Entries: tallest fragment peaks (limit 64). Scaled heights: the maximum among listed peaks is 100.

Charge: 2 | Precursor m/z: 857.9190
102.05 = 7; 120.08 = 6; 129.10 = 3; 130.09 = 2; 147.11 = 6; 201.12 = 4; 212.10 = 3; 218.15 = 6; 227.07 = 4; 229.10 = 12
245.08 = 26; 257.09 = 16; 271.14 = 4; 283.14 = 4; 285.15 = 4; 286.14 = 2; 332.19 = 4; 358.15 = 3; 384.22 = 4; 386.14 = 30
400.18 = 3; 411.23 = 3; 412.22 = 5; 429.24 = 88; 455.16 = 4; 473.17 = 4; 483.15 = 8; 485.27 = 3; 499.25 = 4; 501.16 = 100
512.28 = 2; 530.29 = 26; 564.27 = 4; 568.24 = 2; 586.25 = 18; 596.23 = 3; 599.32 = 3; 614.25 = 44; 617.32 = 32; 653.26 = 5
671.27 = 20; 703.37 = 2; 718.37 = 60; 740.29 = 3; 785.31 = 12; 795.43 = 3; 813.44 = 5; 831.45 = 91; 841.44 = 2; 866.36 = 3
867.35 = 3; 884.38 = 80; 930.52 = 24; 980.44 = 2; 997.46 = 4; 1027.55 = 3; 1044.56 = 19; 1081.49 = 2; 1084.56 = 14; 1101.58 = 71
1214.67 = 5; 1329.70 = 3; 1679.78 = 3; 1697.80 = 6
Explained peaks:
147.11 y1
218.15 y2
332.19 y3
429.24 y4
530.29 y5
617.32 y6
718.37 y7
831.45 y8
930.52 y9
1044.56 y10
1101.58 y11
1214.67 y12
1329.70 y13
257.09 b2
386.14 b3
501.16 b4
614.25 b5
671.27 b6
785.31 b7
884.38 b8
997.46 b9
129.10 y1-H2O
130.09 y1-NH3
201.12 y2-NH3
411.23 y4-H2O
412.22 y4-NH3
512.28 y5-H2O
599.32 y6-H2O
813.44 y8-H2O
1027.55 y10-NH3
1084.56 y11-NH3
483.15 b4-H2O
596.23 b5-H2O
653.26 b6-H2O
866.36 b8-H2O
867.35 b8-NH3
980.44 b9-NH3
229.10 a2
473.17 a4
586.25 a5
212.10 internal-PN
227.07 internal-ED-H2O
245.08 internal-ED
271.14 internal-GNV
283.14 internal-PNA
285.15 internal-LGN
286.14 internal-DLG
384.22 internal-LGNV
400.18 internal-DLGN
102.05 imm E
Best match: C[Pyro-carbamidomethyl]LEDLGNVLTSTPNAK - 75% / another sequence or form - 25%

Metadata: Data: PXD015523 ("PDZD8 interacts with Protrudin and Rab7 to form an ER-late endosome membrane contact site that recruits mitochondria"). Species of origin: Homo sapiens. Conditions of this sample: strain: HCT116; material: cells; treatment: DSP crosslinking; extract: immunoprecipitation, on-bead tryptic digest. The digest was prepared with trypsin. The peptides were measured on Q Exactive Plus. Processing: isotope clusters collapsed and converted to charge 1; other peaks left as measured.